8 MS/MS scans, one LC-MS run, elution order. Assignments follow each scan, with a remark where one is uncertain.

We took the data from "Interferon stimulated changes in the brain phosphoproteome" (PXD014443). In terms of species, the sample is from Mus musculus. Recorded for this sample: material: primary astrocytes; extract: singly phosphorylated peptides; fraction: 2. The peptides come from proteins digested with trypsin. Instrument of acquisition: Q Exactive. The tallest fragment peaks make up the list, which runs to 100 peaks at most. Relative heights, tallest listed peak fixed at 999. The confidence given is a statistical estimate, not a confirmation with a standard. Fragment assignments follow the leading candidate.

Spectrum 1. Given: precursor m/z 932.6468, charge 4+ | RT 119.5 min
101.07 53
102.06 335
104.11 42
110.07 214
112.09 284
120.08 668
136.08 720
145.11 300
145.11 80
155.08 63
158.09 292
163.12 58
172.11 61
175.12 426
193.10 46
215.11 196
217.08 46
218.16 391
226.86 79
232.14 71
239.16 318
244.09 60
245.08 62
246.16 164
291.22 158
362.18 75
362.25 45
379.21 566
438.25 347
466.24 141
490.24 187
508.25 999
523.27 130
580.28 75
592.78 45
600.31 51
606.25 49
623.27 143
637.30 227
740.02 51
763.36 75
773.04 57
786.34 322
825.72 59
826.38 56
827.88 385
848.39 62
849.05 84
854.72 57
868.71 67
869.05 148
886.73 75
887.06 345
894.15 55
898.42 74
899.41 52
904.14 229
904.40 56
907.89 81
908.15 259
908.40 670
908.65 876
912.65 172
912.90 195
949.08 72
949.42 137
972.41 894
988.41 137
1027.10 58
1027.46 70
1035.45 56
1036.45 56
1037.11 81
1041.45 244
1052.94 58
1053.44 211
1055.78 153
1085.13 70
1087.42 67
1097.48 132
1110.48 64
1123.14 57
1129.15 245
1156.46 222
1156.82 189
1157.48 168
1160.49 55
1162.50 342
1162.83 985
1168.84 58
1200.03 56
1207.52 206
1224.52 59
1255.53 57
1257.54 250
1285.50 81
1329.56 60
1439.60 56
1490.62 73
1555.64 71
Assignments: 508.25 = y4 | 972.41 = y8 | 908.65 = precursor-H3PO4(4+) iso2 | 136.08 = Imm-Y | 908.40 = precursor-H3PO4(4+) iso1 | 120.08 = Imm-F | 379.21 = y3 | 175.12 = y1 | 218.16 = a1 | 827.88 = b14(2+) | 438.25 = a3 | 102.06 = Imm-E | 786.34 = y6 | 145.11 = intact tag | 158.09 = y1-NH3 | 112.09 = Imm-R-NH3 | 908.15 = precursor-H3PO4(4+) | 637.30 = b6 | 1156.46 = y10-H3PO4 | 215.11 = y2-NH3 | 490.24 = y4-H2O | 246.16 = b1 | 623.27 = y5 | 466.24 = b3 | 988.41 = y16-H3PO4(2+) | 523.27 = b4 | 1285.50 = y11-H3PO4 | 362.18 = y3-NH3 | 763.36 = b13(2+) | 580.28 = b5 | 898.42 = b8 | 232.14 = y2 | 1027.46 = b9 | 1087.42 = y9 | 245.08 = DE internal | 244.09 = NE internal | 1052.94 = y17-H3PO4(2+) | 606.25 = y5-NH3 | 217.08 = DE-CO internal
Candidate: [+144.1021]-TGYGGGFNERENVEYIEREES[+79.9663]DGEYDEFGR
Assignment confidence: almost certain
Mods: an iTRAQ 4-plex tag on the N-terminus and phosphorylation on S21; Error: +2.0 ppm; From protein: Zinc finger Ran-binding domain-containing protein 2 (Zranb2, Q9R020)

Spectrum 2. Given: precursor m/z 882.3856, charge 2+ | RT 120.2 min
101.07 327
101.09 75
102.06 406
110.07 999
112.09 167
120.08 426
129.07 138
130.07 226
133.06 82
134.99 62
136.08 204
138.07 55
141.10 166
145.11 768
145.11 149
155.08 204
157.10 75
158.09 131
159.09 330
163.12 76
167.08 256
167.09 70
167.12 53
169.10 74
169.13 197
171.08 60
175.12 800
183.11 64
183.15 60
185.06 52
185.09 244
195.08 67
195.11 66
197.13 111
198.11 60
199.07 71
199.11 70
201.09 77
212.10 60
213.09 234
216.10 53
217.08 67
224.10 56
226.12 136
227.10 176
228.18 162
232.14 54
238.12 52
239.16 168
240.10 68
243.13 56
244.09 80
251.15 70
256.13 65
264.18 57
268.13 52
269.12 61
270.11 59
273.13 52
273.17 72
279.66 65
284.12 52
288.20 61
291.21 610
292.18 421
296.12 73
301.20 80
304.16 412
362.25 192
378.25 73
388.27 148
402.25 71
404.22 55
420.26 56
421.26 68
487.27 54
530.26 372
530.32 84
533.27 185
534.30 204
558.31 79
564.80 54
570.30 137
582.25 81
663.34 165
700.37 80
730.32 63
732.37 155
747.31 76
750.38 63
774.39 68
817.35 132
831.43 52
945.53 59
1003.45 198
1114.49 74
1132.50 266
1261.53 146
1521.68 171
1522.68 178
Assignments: 175.12 = y1 | 145.11 = intact tag | 120.08 = Imm-F | 292.18 = b1 | 304.16 = y2 | 102.06 = Imm-E | 530.26 = y4 | 1132.50 = y10-H3PO4 | 534.30 = b3 | 1003.45 = y9-H3PO4 | 112.09 = Imm-R-NH3 | 663.34 = b4 | 732.37 = b5-H2O | 1261.53 = y11-H3PO4 | 817.35 = y7-H3PO4 | 158.09 = y1-NH3 | 750.38 = b5 | 730.32 = y6-H3PO4 | 264.18 = a1 | 831.43 = b6-H2O
Candidate: [+144.1021]-FLEESVSMS[+79.9663]PEER
Assignment confidence: highly likely
Other contenders: [+144.1021]-FLEESVS[+79.9663]MSPEER (less likely)
The peaks do not settle the modification site.
Mods: an iTRAQ 4-plex tag on the N-terminus and phosphorylation on S9; Error: -2.3 ppm

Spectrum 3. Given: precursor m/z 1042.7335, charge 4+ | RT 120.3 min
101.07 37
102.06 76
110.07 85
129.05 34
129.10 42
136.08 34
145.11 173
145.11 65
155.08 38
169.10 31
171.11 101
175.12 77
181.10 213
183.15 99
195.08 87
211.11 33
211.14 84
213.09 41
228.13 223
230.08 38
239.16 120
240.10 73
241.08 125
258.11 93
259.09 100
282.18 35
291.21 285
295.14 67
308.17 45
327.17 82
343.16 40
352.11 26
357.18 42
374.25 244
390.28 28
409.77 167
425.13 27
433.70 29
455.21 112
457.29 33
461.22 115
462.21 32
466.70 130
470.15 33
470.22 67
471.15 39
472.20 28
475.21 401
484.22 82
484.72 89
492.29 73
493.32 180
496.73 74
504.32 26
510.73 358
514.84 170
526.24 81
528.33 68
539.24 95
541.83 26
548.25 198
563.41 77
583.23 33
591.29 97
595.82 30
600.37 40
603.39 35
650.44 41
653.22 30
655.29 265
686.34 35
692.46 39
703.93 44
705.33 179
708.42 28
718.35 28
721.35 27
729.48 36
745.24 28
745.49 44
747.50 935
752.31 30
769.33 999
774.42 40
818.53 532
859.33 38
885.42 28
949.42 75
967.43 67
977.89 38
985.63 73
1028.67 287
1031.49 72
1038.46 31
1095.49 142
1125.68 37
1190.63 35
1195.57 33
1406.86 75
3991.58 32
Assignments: 769.33 = b5 | 747.50 = y4 | 818.53 = y5 | 1028.67 = y7 | 291.21 = y1 | 655.29 = b4 | 374.25 = y4(2+) | 228.13 = VQ internal | 705.33 = b5-CH4SO | 145.11 = intact tag | 514.84 = y7(2+) | 409.77 = y5(2+) | 1095.49 = b9 | 241.08 = EE-H2O internal | 455.21 = b2 | 259.09 = EE internal | 183.15 = PI-CO internal | 591.29 = b4-CH4SO | 258.11 = QE internal | 211.14 = PI internal | 327.17 = PTAG internal | 526.24 = b3 | 563.41 = y2 | 102.06 = Imm-E | 949.42 = b7-H2O | 240.10 = QE-H2O internal | 1031.49 = b9-CH4SO | 528.33 = APSK[+144.1021] internal | 967.43 = b7 | 308.17 = b1 | 357.18 = VQE internal | 650.44 = y3 | 343.16 = DNL internal | 600.37 = y9(2+) | 230.08 = DN internal | 1125.68 = y8-NH3 | 101.07 = Imm-Q | 729.48 = y4-H2O | 282.18 = PIA internal | 136.08 = Imm-Y | 457.29 = PSK[+144.1021] internal | 169.10 = AP internal | 1038.46 = b8 | 472.20 = EDNL internal
Candidate: [+144.1021]-YM[+15.9949]AENPTAGVVQEEEEDNLEYDS[+79.9663]DGNPIAPSK[+144.1021]K[+144.1021]
Assignment confidence: about even
Other contenders: [+144.1021]-YM[+15.9949]AENPTAGVVQEEEEDNLEY[+79.9663]DSDGNPIAPSK[+144.1021]K[+144.1021] (about even)
The peaks do not settle the modification site.
From protein: ATP-dependent RNA helicase DDX42 (Ddx42, Q810A7)

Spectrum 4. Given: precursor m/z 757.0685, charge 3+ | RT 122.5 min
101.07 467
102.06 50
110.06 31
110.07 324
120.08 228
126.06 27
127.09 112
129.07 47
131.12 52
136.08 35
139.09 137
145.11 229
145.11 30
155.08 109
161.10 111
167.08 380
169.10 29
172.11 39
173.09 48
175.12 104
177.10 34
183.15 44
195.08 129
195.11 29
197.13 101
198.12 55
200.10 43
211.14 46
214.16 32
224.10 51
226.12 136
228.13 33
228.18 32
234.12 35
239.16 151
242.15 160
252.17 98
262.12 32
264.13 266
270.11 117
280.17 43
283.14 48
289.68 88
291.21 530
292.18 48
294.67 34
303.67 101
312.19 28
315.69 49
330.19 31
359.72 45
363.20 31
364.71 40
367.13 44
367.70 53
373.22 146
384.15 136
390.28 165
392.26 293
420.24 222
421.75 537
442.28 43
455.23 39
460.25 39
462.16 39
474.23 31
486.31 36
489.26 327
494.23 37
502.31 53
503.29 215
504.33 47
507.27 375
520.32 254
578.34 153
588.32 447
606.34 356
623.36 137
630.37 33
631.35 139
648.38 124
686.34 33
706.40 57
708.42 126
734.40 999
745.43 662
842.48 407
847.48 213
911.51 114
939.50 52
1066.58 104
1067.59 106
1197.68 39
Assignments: 734.40 = b5 | 745.43 = y5 | 421.75 = y6(2+) | 291.21 = y1 | 101.07 = Imm-Q | 588.32 = b4-H2O | 842.48 = y6 | 507.27 = b3 | 606.34 = b4 | 489.26 = b3-H2O | 392.26 = y2 | 520.32 = y3 | 145.11 = intact tag | 120.08 = Imm-F | 420.24 = b2 | 503.29 = y3-NH3 | 847.48 = b6 | 242.15 = QI internal | 578.34 = a4 | 373.22 = y5(2+) | 631.35 = y4-NH3 | 226.12 = PQ internal | 648.38 = y4 | 911.51 = y7-H3PO4 | 155.08 = AT-H2O internal | 706.40 = a5 | 198.12 = PQ-CO internal | 502.31 = y3-H2O | 315.69 = y4-H2O(2+) | 173.09 = AT internal | 292.18 = b1 | 200.10 = QA internal | 364.71 = y5-NH3(2+) | 455.23 = PQQT internal | 172.11 = QA-CO internal | 630.37 = y4-H2O | 228.13 = VQ internal | 214.16 = QI-CO internal | 195.11 = PP internal
Candidate: [+144.1021]-FQSVQIQATLS[+79.9663]PPQQTK[+144.1021]
Assignment confidence: about even
Other contenders: [+144.1021]-FQSVQIQAT[+79.9663]LSPPQQTK[+144.1021] (about even)
The peaks do not settle the modification site.
From protein: ATP-dependent RNA helicase DHX29 (Dhx29, Q6PGC1)

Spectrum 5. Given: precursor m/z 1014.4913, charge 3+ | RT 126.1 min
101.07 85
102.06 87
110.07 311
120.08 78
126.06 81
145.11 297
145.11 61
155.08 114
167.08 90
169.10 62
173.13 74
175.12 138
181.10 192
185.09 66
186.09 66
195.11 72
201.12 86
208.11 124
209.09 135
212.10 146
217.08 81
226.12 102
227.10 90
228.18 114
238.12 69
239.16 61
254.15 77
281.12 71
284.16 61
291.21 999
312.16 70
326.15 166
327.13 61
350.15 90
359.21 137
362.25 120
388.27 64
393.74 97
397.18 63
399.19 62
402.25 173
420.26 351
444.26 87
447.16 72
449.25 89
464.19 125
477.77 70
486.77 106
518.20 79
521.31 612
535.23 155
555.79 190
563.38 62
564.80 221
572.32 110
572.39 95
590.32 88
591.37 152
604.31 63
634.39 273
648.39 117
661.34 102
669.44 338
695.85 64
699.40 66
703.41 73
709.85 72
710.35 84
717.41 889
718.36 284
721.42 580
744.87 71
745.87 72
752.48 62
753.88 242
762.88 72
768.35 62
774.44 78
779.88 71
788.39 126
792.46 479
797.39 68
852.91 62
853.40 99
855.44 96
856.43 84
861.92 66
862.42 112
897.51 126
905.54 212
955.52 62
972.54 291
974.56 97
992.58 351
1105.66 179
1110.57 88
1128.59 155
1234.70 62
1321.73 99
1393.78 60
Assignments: 291.21 = y1 | 717.41 = b5-H3PO4 | 521.31 = y3 | 721.42 = y5 | 792.46 = y6 | 992.58 = y8 | 420.26 = y2 | 145.11 = intact tag | 972.54 = b8-H3PO4 | 634.39 = y4 | 905.54 = y7 | 1105.66 = y9 | 402.25 = y2-H2O | 326.15 = PNN internal | 591.37 = b3 | 212.10 = PN internal | 359.21 = b5-H3PO4(2+) | 648.39 = b4 | 486.77 = b8-H3PO4(2+) | 1321.73 = y11 | 974.56 = y8-H2O | 102.06 = Imm-E | 201.12 = LS internal | 217.08 = SE internal | 774.44 = y6-H2O | 173.13 = LS-CO internal | 703.41 = y5-H2O | 797.39 = b5-H2O | 186.09 = NA internal | 397.18 = PNNA internal | 563.38 = a3 | 1234.70 = y10 | 399.19 = b5-H2O(2+)
Candidate: [+144.1021]-SSK[+144.1021]GS[+79.9663]PTGSS[+79.9663]PNNASELSLASLTEK[+144.1021]
Assignment confidence: more likely than not
Other contenders: [+144.1021]-SSK[+144.1021]GS[+79.9663]PTGS[+79.9663]SPNNASELSLASLTEK[+144.1021] (less likely)
The peaks do not settle the modification site.
From protein: Cytospin-B (Specc1, Q5SXY1)

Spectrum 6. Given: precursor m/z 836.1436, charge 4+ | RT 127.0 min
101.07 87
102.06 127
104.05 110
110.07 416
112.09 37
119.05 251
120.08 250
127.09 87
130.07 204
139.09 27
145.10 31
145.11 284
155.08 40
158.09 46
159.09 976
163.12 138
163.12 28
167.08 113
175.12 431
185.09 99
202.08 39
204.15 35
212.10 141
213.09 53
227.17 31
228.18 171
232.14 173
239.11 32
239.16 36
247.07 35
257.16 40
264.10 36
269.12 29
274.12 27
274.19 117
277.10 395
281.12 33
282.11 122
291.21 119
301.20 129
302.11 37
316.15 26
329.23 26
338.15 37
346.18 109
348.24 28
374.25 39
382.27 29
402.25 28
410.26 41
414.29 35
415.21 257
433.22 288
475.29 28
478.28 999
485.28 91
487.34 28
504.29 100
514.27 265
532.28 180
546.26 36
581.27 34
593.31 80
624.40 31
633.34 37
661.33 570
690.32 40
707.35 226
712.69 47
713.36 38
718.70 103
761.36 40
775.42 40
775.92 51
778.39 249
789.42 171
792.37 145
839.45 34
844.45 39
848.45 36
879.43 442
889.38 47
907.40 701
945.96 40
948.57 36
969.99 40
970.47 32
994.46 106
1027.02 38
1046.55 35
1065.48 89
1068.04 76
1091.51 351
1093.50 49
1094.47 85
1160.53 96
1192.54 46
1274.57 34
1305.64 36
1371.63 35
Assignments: 478.28 = y4 | 159.09 = Imm-W | 907.40 = b7 | 661.33 = b5 | 879.43 = y8 | 175.12 = y1 | 110.07 = Imm-H | 1091.51 = y10 | 433.22 = b3 | 145.11 = intact tag | 514.27 = b4-H2O | 415.21 = b3-H2O | 120.08 = Imm-F | 778.39 = y7 | 707.35 = y6 | 532.28 = b4 | 232.14 = b1 | 789.42 = b11(2+) | 792.37 = b6 | 212.10 = PN internal | 102.06 = Imm-E | 274.19 = y2 | 104.05 = Imm-M | 346.18 = b2 | 994.46 = y9 | 504.29 = a4 | 185.09 = PD-CO internal | 1160.53 = y11-H3PO4 | 127.09 = GP-CO internal | 593.31 = y5 | 213.09 = PD internal | 889.38 = b7-H2O | 158.09 = y1-NH3 | 1192.54 = b9 | 410.26 = K[+144.1021]H internal | 155.08 = GP internal | 969.99 = y17-H3PO4(2+) | 690.32 = y6-NH3 | 257.16 = y2-NH3 | 761.36 = y7-NH3 | 202.08 = NS internal | 112.09 = Imm-R-NH3 | 633.34 = a5 | 302.11 = DW internal | 1305.64 = b10 | 546.26 = y10(2+) | 204.15 = a1 | 1371.63 = y13-H3PO4 | 247.07 = MD internal | 1274.57 = y12-H3PO4 | 239.11 = HT internal | 624.40 = LK[+144.1021]HT internal | 269.12 = GPN internal | 382.27 = K[+144.1021]H-CO internal | 274.12 = DW-CO internal | 316.15 = SVE internal
Candidate: [+144.1021]-SNSVEMDWVLK[+144.1021]HTGPNS[+79.9663]PDTANDGFVR
Assignment confidence: almost certain
Mods: an iTRAQ 4-plex tag on the N-terminus, an iTRAQ 4-plex tag on K11 and phosphorylation on S17; Error: +0.8 ppm; From protein: Heterogeneous nuclear ribonucleoprotein H2 (Hnrnph2, P70333)

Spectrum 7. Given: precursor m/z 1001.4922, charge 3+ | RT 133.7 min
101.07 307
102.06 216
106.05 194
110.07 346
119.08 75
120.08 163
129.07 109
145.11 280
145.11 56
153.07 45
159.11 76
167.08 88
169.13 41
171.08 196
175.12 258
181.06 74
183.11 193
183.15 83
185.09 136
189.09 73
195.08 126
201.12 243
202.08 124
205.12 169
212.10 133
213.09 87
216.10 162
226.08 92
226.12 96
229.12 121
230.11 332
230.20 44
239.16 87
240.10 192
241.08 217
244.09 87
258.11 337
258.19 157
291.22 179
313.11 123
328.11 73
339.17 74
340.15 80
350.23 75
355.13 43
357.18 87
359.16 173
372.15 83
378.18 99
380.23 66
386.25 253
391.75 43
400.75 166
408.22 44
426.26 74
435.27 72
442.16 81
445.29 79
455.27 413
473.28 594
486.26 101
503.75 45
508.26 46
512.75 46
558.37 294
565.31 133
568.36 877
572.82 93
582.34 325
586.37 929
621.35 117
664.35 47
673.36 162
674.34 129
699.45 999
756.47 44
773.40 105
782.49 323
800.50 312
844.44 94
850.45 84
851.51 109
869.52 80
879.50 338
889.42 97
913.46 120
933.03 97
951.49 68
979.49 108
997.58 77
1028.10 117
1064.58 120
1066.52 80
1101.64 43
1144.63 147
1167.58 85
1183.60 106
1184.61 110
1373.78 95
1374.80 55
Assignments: 699.45 = b5 | 586.37 = b4 | 568.36 = b4-H2O | 473.28 = b3 | 455.27 = b3-H2O | 782.49 = b6-H2O | 800.50 = b6 | 101.07 = Imm-Q | 558.37 = a4 | 145.11 = intact tag | 386.25 = b2 | 102.06 = Imm-E | 106.05 = y1 | 359.16 = TQE internal | 205.12 = y2 | 258.19 = b1 | 1144.63 = b9 | 1184.61 = y11-H2O iso1 | 1183.60 = y11-H2O | 357.18 = QEV internal | 372.15 = QEN internal | 869.52 = b7-H2O | 445.29 = a3 | 997.58 = b8-H2O | 339.17 = QEV-H2O internal | 508.26 = y9-H2O(2+) | 230.20 = a1
Candidate: [+144.1021]-LQSLLTSQENSSTTS[+79.9663]PARNSLTQEVS
Assignment confidence: less likely
Other contenders: [+144.1021]-LQSLLTSQENSSTTSPARNS[+79.9663]LTQEVS (less likely); [+144.1021]-LQSLLTSQENSSTTSPARNSLT[+79.9663]QEVS (less likely); [+144.1021]-LQSLLTSQENS[+79.9663]STTSPARNSLTQEVS (less likely)
The peaks do not settle the modification site.

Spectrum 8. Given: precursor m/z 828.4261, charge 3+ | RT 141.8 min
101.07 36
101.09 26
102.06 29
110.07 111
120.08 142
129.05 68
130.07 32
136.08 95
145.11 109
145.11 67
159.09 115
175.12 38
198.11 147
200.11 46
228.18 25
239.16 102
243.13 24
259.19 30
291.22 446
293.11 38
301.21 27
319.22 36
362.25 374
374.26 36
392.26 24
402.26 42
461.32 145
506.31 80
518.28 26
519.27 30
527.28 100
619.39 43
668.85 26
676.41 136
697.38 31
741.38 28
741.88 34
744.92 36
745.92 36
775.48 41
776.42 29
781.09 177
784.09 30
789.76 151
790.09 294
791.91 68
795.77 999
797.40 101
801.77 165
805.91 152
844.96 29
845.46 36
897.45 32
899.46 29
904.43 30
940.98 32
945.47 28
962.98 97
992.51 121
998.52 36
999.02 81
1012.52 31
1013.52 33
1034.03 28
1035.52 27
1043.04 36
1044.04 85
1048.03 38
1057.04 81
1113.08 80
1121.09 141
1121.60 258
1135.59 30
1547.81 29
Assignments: 795.77 = precursor-H3PO4(3+) | 291.22 = y1 | 362.25 = y2 | 805.91 = b12-H3PO4(2+) | 461.32 = y3 | 676.41 = y5 | 992.51 = y16-H3PO4(2+) | 159.09 = Imm-W | 527.28 = b8-H3PO4(2+) | 962.98 = b15-H3PO4(2+) | 402.26 = b2 | 775.48 = y6 | 1048.03 = b17-H3PO4(2+) | 101.07 = Imm-Q | 374.26 = a2 | 845.46 = y13(2+) iso1 | 1043.04 = y17-H3PO4(2+) | 744.92 = y11(2+) | 741.88 = b11-H3PO4(2+) iso1 | 897.45 = b7-H3PO4 | 697.38 = b5-H3PO4 | 1012.52 = b16-H3PO4(2+) | 904.43 = b13(2+) | 844.96 = y13(2+) | 102.06 = Imm-E | 741.38 = b11-H3PO4(2+) | 301.21 = b1 | 243.13 = LE internal
Candidate: [+144.1021]-RTPS[+79.9663]EAERWLEEVSQVAK[+144.1021]
Assignment confidence: highly likely
Other contenders: [+144.1021]-RT[+79.9663]PSEAERWLEEVSQVAK[+144.1021] (less likely)
The peaks do not settle the modification site.
Mods: an iTRAQ 4-plex tag on the N-terminus, phosphorylation on S4 and an iTRAQ 4-plex tag on K18; Error: +4.2 ppm; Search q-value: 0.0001; From protein: Numb-like protein (Numbl, O08919)